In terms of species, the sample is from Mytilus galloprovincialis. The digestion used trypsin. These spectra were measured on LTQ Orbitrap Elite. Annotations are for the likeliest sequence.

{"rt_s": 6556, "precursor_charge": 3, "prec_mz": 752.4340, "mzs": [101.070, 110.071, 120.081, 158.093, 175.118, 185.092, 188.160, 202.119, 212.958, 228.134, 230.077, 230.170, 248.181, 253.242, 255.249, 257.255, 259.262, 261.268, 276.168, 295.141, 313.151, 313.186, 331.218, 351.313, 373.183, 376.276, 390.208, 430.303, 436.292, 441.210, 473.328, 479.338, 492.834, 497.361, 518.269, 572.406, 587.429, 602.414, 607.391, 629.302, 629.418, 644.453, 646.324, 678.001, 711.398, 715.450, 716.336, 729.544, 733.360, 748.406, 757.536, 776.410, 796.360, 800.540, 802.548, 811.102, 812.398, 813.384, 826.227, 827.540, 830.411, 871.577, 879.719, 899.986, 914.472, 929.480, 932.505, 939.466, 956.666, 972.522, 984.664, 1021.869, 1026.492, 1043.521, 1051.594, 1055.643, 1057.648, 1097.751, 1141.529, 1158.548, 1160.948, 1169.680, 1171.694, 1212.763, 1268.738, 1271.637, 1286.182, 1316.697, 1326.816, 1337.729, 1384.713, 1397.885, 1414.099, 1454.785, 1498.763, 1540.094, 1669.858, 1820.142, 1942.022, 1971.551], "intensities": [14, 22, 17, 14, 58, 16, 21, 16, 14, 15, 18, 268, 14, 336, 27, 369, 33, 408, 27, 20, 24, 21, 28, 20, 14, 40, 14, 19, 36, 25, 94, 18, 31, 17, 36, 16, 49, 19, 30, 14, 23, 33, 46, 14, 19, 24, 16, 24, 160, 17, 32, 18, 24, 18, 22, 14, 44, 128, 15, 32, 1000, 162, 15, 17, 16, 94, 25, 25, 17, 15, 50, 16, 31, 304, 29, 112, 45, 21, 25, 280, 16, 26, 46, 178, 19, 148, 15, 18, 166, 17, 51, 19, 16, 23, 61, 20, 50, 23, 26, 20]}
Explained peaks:
| m/z | ion |
|---|---|
| 175.12 | y1 +R |
| 276.17 | y2 +T |
| 390.21 | y3 +N |
| 518.27 | y4 +Q |
| 646.32 | y5 +Q |
| 733.36 | y6 +S |
| 830.41 | y7 +P |
| 929.48 | y8 +V |
| 1043.52 | y9 +N |
| 1158.55 | y10 +D |
| 1271.64 | y11 +L |
| 1384.71 | y12 +L |
| 1498.76 | y13 +N |
| 587.43 | b1 +(+229.16)-K(+229.16) |
| 644.45 | b2 +G |
| 757.54 | b3 +I |
| 871.58 | b4 +N |
| 436.29 | b4^2 |
| 984.66 | b5 +L |
| 492.83 | b5^2 |
| 1097.75 | b6 +L |
| 1212.76 | b7 +D |
| 1326.82 | b8 +N |
| 158.09 | y1-NH3 |
| 373.18 | y3-NH3 |
| 629.30 | y5-NH3 |
| 716.34 | y6-NH3 |
| 812.40 | y7-H2O |
| 813.38 | y7-NH3 |
| 1026.49 | y9-NH3 |
| 1141.53 | y10-NH3 |
| 729.54 | a3 |
| 956.67 | a5 |
| 185.09 | PS internal |
| 228.13 | IN internal |
| 230.08 | DN internal |
| 295.14 | PSQ-H2O internal |
| 313.15 | PSQ internal |
| 441.21 | PSQQ internal |
| 101.07 | Q immonium |
| 230.17 | whole tag |
Sequence: (+229.16)-K(+229.16)GINLLDNVPSQQNTR
Probability: 99%
PTMs: a TMT 6/10/11-plex tag on the N-terminus and a TMT 6/10/11-plex tag on K1
Precursor error: +0.1 ppm
Explained intensity: 60%
Cleavages seen: 15 of 15
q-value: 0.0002
Order taken from the database: none